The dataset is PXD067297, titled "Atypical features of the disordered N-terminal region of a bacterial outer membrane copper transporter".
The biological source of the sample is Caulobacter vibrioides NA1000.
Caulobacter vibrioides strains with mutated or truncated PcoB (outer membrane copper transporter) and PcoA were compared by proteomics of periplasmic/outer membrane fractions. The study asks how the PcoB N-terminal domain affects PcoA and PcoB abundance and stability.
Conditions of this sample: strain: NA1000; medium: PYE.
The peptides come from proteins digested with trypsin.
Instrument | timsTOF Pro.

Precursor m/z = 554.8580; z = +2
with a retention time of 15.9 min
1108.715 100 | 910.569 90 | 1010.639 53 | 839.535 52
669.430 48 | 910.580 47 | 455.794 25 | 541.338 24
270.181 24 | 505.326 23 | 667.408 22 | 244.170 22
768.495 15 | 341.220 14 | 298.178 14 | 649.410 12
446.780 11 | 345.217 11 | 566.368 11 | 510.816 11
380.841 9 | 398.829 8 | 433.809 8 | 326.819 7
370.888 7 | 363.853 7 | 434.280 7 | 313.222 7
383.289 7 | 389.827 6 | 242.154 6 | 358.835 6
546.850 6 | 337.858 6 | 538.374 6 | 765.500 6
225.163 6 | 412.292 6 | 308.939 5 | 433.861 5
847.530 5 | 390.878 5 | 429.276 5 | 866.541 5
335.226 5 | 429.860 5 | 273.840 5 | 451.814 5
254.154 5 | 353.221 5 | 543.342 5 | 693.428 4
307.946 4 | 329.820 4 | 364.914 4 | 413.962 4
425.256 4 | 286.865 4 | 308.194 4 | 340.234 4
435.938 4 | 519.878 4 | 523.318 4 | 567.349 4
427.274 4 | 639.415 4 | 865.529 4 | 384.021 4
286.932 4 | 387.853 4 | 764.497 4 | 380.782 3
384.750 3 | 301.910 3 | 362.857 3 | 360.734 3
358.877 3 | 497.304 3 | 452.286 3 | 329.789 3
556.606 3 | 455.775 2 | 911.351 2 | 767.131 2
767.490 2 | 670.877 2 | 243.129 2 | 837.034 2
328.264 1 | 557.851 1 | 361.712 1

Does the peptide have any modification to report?
No, none.

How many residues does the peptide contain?
Length: 11 residues.

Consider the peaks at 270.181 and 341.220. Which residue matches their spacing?
The difference is 71.039, which corresponds to alanine (A), residue mass 71.037.

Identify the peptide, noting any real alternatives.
{"VVAAVKPVTPK": 0.99}

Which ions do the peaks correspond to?
- y2, 244.17
- b3, 270.18
- int(PVT), 298.18
- a4, 313.22
- b4, 341.22
- y3, 345.22
- y7++, 384.75
- y9-H2O++, 446.78
- y9++, 455.79
- y10++, 505.33
- y5-H2O, 523.32
- y5, 541.34
- y6, 669.43
- b8, 764.50
- y7, 768.50
- y8, 839.54
- b9-H2O, 847.53
- y9, 910.57
- precursor, 1108.72

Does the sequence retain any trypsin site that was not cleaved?
Zero missed sites.